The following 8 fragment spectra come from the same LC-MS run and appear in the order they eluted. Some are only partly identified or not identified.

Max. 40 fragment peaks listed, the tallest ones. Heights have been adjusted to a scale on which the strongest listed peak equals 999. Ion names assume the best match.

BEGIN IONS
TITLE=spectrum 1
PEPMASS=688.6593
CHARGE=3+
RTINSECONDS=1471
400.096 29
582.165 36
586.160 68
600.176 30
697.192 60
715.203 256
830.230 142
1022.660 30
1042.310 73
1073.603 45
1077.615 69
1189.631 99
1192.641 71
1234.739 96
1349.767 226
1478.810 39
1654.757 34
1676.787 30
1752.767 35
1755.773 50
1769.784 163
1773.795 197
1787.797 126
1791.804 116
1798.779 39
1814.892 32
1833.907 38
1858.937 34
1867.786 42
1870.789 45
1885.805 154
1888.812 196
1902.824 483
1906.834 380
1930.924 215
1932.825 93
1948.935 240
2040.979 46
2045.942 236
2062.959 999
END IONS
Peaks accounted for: 400.096 y3, 586.160 y5, 715.203 y6, 830.230 y7, 1042.310 y9, 1022.660 b3, 1234.739 b5, 1349.767 b6, 1478.810 b7, 1930.924 b11, 697.192 y6-H2O
Potential peptides:
#1 (tmtpro)-K(tmtpro)REPDDEGEEDD + a sodium ion in place of a proton (+21.982 Da) (site open) - 90%
Source protein: Acidic leucine-rich nuclear phosphoprotein 32 family member (Anp32a, A0ABK0L5R2) | Position in protein: 291-302

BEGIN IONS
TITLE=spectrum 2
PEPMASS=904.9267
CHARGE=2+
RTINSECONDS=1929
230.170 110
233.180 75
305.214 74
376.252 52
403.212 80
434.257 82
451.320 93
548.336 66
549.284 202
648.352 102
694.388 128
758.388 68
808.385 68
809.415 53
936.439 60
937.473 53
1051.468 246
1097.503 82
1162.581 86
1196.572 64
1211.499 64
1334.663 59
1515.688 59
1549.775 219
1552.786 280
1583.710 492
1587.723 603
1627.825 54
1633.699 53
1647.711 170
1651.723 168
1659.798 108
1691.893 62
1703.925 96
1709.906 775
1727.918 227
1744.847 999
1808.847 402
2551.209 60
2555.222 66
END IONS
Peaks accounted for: 451.320 y1, 758.388 y3, 434.257 b1, 549.284 b2, 648.352 b3, 808.385 b4, 936.439 b5, 1051.468 b6, 1211.499 b7, 694.388 y3-CH4SO, 809.415 y4-CH4SO, 937.473 y5-CH4SO, 1097.503 y6-CH4SO, 1196.572 y7-CH4SO, 1808.847 precursor, 305.214 whole tag
Potential peptides:
#1 (tmtpro)-EDVC(cam)QDC(cam)M(ox)K(tmtpro) - 90%
Intensity explained: 27% | Source protein: Prosaposin (Psap, P10960) | Position in protein: 194-202 | Cleavage: one end was not made by the enzyme | Residues whose order the peaks leave open: none

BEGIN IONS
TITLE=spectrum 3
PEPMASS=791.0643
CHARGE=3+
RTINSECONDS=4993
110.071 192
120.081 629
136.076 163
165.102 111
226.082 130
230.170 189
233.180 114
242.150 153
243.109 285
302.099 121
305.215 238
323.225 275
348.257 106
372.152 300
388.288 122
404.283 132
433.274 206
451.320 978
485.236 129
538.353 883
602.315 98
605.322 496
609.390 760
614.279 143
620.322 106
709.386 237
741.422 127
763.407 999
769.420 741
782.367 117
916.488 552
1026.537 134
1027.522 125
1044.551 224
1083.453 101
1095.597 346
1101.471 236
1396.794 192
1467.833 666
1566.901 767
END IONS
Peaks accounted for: 451.320 y1, 538.353 y2, 609.390 y3, 769.420 y4, 916.488 y5, 1044.551 y6, 243.109 b2, 372.152 b3, 485.236 b4, 614.279 b5, 1101.471 b10, 1026.537 y6-H2O, 1027.522 y6-NH3, 226.082 b2-NH3, 782.367 b7-H2O, 1083.453 b10-H2O, 242.150 int. LQ, 302.099 int. DEG, 120.081 F immonium, 305.215 whole tag
Potential peptides:
#1 NQELESVDEGLLQFC(cam)ASK(tmtpro) - 99%
Intensity explained: 55% | Residues whose order the peaks leave open: N1-Q2, S6-G10

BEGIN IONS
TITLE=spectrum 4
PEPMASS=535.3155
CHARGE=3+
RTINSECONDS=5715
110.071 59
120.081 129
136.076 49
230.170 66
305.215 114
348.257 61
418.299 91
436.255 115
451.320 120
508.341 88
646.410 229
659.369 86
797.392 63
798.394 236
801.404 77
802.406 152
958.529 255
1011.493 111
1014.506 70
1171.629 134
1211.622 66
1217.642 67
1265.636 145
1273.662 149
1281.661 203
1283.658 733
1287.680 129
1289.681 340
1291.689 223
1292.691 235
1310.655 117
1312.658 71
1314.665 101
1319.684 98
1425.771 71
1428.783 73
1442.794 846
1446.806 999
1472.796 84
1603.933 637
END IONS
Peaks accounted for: 451.320 y1, 508.341 y2, 659.369 y3, 958.529 y5, 418.299 b1, 646.410 b3, 1603.933 precursor, 305.215 whole tag
Potential peptides:
#1 (tmtpro)-LLDWIEGK(tmtpro) + a sodium ion in place of a proton (+21.982 Da) (site open) - 40%

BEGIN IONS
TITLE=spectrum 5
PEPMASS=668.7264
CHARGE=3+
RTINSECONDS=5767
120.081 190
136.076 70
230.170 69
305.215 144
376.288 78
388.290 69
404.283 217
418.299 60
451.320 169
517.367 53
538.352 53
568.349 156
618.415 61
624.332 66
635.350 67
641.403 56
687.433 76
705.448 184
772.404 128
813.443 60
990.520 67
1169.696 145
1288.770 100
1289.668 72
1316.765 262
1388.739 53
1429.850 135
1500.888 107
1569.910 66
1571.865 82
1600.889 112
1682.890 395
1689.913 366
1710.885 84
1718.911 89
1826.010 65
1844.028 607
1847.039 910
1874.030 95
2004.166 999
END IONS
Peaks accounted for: none made
Potential peptides: no confident match

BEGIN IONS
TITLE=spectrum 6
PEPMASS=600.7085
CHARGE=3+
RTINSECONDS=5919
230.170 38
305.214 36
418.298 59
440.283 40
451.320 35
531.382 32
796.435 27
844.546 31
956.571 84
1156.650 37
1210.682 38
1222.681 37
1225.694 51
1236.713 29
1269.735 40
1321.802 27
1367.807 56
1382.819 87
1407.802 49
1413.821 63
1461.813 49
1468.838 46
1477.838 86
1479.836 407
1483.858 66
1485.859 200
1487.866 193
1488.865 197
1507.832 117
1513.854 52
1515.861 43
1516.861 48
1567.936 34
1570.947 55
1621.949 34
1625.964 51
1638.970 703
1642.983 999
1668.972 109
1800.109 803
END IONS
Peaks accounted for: 451.320 y1, 956.571 y5, 1156.650 y7, 1269.735 y8, 1382.819 y9, 418.298 b1, 531.382 b2, 844.546 b5, 1236.713 b8, 1800.109 precursor, 305.214 whole tag
Potential peptides:
#1 (tmtpro)-ILLAELEQLK(tmtpro), carrying a sodium ion in place of a proton (+21.982 Da) at an undetermined site - 40%

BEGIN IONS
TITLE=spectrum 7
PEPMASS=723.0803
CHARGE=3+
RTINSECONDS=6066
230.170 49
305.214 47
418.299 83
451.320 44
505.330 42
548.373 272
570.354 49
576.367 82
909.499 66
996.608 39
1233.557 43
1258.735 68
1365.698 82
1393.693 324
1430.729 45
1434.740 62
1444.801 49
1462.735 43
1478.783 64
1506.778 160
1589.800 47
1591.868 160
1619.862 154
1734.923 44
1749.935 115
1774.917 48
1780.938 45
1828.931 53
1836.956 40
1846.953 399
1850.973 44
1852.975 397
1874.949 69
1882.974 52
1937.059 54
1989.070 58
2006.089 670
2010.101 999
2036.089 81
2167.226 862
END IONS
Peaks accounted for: 451.320 y1, 548.373 y2, 996.608 y6, 1258.735 y8, 1444.801 y10, 1591.868 y11, 1749.935 y13, 418.299 b1, 505.330 b2, 576.367 b3, 909.499 b6, 1393.693 b10, 1506.778 b11, 1619.862 b12, 1365.698 a10, 1478.783 a11, 2167.226 precursor, 305.214 whole tag
Potential peptides:
#1 (tmtpro)-LSAFGEYVAEILPK(tmtpro), carrying a sodium ion in place of a proton (+21.982 Da) at an undetermined site - 90%

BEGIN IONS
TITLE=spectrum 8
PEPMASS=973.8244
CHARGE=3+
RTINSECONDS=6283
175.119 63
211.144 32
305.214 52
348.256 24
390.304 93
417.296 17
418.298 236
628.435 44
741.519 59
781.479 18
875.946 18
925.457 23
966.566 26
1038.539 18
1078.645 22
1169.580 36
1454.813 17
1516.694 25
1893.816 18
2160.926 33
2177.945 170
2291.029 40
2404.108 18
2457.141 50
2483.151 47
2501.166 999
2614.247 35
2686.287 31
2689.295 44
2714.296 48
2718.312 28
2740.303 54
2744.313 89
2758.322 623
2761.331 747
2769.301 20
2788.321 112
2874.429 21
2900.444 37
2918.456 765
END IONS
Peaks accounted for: 175.119 y1, 925.457 y7, 1038.539 y8, 1169.580 y9, 1516.694 y12, 1893.816 y15, 418.298 b1, 628.435 b3, 741.519 b4, 2160.926 y18-H2O, 390.304 a1, 305.214 whole tag
Potential peptides:
#1 (tmtpro)-IPLIPSTPEEMSEMLQLC(cam)SYVR + a sodium ion in place of a proton (+21.982 Da) (site open) - 40%

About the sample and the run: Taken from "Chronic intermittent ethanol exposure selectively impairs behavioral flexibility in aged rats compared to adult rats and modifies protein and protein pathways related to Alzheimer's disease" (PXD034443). Sample: Rattus norvegicus. The sample: material: hippocampus; time: aged (70 weeks old at start); tmt mix: ethanol gavage and water gavage rats; fraction: 13. Protease for the digest: trypsin. What were the spectra measured on? Q Exactive HF.